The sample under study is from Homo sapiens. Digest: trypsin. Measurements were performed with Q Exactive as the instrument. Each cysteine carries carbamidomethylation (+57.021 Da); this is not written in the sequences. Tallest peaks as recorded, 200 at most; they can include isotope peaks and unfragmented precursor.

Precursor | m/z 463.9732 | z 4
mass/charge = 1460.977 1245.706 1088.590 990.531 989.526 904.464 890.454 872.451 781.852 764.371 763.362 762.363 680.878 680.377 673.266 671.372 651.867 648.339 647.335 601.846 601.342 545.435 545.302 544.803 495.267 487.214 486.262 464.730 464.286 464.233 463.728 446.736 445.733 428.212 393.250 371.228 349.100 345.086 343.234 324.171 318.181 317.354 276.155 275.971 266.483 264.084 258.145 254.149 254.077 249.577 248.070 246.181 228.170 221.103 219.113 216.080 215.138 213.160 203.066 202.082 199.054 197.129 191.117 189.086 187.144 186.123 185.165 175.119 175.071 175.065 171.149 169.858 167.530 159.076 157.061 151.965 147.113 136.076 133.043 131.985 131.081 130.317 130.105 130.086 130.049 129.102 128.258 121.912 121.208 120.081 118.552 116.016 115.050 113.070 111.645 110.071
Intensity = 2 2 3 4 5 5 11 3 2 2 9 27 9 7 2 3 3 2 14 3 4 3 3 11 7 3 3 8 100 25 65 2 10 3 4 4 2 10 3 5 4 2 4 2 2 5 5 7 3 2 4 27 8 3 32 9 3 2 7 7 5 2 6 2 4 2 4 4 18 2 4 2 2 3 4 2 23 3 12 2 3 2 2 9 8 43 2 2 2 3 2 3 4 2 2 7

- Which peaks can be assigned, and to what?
  147.113 = y1; 276.155 = y2; 647.335 = y6; 324.171 = y6 2+; 762.363 = y7; 890.454 = y8; 445.733 = y8 2+; 989.526 = y9; 495.267 = y9 2+; 1088.590 = y10; 544.803 = y10 2+; 601.342 = y11 2+; 651.867 = y12 2+; 680.377 = y13 2+; 203.066 = b2; 129.102 = y1-H2O; 130.086 = y1-NH3; 258.145 = y2-H2O; 872.451 = y8-H2O; 486.262 = y9-H2O 2+; 671.372 = y13-H2O 2+; 345.086 = b3-H2O; 175.071 = a2; 349.100 = int. CMG; 371.228 = int. GTLV; 133.043 = C(cam) immonium; 130.105 = y1-H2O iso1; 545.302 = y10 2+ iso1; 601.846 = y11 2+ iso1; 648.339 = y6 iso1; 680.878 = y13 2+ iso1; 763.362 = y7 iso1; 764.371 = y7 iso2; 990.531 = y9 iso1

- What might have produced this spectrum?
  1. DSCMGTLVVKN(+0.98)GGKEEK - firm, 99%

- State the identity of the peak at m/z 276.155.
  The peak at m/z 276.155 is assigned to y2, which represents the last 2 residues (EK), charge 1+.

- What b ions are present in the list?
  b2.